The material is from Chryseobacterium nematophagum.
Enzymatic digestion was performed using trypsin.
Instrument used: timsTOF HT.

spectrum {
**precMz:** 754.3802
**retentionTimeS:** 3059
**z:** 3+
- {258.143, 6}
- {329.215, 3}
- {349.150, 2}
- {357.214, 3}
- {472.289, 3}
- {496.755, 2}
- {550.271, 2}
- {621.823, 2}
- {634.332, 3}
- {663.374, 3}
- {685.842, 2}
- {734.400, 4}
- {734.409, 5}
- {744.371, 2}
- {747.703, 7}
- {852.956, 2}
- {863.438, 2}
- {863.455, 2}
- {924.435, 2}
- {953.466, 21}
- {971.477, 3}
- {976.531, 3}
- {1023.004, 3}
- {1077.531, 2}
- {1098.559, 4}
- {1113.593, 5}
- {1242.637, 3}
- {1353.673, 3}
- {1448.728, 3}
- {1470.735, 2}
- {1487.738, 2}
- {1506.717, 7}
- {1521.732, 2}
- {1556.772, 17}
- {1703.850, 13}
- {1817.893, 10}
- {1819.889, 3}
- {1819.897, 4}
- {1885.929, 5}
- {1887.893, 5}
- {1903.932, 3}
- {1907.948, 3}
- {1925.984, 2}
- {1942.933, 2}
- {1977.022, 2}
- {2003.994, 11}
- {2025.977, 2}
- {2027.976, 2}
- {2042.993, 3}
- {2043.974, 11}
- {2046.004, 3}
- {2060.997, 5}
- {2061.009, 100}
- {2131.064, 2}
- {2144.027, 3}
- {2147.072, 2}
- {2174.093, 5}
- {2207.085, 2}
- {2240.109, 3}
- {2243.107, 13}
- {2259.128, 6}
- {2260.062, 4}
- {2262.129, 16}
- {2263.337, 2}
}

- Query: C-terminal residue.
  K, lysine.

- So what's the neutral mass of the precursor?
  2260.119 Da, where the mass equals 3 times (m/z − 1.00728).

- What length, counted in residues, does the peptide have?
  The peptide is 20 residues long.

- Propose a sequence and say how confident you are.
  {"SIGVSNFWQEHLEALSQTSK": 0.99}

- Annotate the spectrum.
  - 663.374: y6
- 734.409: y7
- 863.455: y8
- 976.531: y9
- 1113.593: y10
- 1242.637: y11
- 621.823: y11^2+
- 685.842: y12^2+
- 1556.772: y13
- 1703.850: y14
- 1817.893: y15
- 2003.994: y17
- 2061.009: y18
- 2174.093: y19
- 258.143: b3
- 357.214: b4
- 2027.976: b18
- 1353.673: y12-NH3
- 1887.893: y16-NH3
- 2042.993: y18-H2O
- 2043.974: y18-NH3
- 349.150: internal-SNF

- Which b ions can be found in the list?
  b3, b4 and b18.